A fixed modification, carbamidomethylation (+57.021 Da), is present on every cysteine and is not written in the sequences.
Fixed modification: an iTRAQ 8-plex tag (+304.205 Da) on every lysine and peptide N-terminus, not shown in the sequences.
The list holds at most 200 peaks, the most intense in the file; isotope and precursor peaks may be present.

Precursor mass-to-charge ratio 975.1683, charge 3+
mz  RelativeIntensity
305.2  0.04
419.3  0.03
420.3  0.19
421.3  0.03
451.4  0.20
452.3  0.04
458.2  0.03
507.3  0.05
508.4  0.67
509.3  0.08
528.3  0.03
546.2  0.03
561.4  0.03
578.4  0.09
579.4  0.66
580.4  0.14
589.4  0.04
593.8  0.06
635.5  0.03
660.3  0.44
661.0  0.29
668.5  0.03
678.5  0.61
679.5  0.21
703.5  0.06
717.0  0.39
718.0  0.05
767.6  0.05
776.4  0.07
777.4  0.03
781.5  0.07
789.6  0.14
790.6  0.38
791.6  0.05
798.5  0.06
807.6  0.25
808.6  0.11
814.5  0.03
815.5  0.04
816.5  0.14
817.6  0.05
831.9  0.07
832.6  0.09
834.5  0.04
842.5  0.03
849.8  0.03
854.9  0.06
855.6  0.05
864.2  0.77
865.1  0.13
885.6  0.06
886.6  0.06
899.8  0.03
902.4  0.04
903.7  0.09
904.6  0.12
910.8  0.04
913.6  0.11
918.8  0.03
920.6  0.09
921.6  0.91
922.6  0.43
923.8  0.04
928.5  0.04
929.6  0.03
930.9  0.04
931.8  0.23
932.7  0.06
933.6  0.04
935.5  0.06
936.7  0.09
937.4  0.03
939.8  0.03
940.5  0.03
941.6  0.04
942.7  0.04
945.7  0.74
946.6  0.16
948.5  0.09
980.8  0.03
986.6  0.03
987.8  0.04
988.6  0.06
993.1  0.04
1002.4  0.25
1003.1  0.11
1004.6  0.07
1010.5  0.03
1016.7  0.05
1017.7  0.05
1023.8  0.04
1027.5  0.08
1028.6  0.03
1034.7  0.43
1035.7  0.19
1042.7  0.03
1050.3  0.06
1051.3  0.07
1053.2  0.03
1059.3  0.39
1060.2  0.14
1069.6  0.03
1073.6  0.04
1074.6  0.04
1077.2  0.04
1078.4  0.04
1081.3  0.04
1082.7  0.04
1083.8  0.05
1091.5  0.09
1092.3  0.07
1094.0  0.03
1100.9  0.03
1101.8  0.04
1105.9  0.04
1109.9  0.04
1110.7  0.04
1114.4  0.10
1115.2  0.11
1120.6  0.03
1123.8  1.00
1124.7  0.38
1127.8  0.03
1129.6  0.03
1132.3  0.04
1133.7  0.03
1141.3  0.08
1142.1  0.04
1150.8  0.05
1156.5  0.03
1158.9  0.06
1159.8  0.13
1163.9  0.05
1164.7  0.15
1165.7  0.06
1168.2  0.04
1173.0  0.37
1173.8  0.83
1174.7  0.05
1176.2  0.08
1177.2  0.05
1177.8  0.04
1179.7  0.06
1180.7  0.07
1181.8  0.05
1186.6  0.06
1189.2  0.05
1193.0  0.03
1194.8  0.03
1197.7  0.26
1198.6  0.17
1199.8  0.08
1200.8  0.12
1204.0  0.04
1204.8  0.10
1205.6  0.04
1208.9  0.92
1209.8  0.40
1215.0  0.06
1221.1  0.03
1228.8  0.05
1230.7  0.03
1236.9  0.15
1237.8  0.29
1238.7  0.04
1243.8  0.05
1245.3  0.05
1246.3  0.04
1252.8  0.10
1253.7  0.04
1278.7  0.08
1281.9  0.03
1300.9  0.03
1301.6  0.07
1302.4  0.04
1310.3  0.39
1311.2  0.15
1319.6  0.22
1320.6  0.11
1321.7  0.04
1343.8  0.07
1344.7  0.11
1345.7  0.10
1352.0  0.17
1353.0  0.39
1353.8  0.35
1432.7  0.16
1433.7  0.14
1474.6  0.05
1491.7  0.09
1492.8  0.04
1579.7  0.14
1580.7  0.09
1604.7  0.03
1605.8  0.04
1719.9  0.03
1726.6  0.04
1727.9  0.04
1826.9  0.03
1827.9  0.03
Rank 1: DGTTHSTSLDLFM[+15.9949]YLNEVAGK
Confidence: 0.99
Modifications: oxidation on M13; Calculated mass: 2922.4894 Da; Intensity explained: 58%; Bond coverage: 16 of 20; Neutral mass: 2922.483 Da; Residues whose order the peaks leave open: G2-T3, T4-H5, S6-S8
Matched peaks: 1123.8 b17++; 1208.9 b19++; 921.6 y6; 1173.8 y18++; 864.2 b13++; 945.7 b14++; 508.4 y2; 579.4 y3; 678.5 y4; 660.3 b10++; 1034.7 y7; 922.6 y6 iso1; 1059.3 b16++; 717.0 b11++; 790.6 b12++; 1173.0 b18++; 1197.7 y8; 807.6 y5; 1002.4 b15++ or y15-H2O++; 1319.6 b10; 451.4 y1; 420.3 b1; 1035.7 y7 iso1; 1198.6 y8 iso1; 1432.7 b11; 580.4 y3 iso1; 1579.7 b12; 816.5 b5; 1433.7 b11 iso1; 904.6 y6-NH3; 1344.7 y9; 808.6 y5 iso1; 1320.6 b10 iso1; 1345.7 y9 iso1; 1204.8 b9; 1252.8 y20++; 1491.7 y10; 578.4 b3; 936.7 b14-H2O++; 1091.5 b8; 1580.7 b12 iso1; 509.3 y2 iso1; 1092.3 b8 iso1; 798.5 b5-H2O; 1179.7 y8-H2O; 1186.6 b9-H2O; 817.6 b5 iso1; 1016.7 y7-H2O; 1205.6 b9 iso1; 1492.8 y10 iso1; 1073.6 b8-H2O; 421.3 b1 iso1; 1719.9 y12

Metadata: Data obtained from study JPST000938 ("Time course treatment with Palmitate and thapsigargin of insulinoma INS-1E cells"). The sample under study is from Rattus rattus. Recorded for this sample: material: INS-1E insulinoma cells; strain: INS-1E. The proteins were cleaved with trypsin. Instrument and fragmentation method: LTQ Orbitrap Velos, CID. The fragment scans are low resolution (about ±0.5 m/z).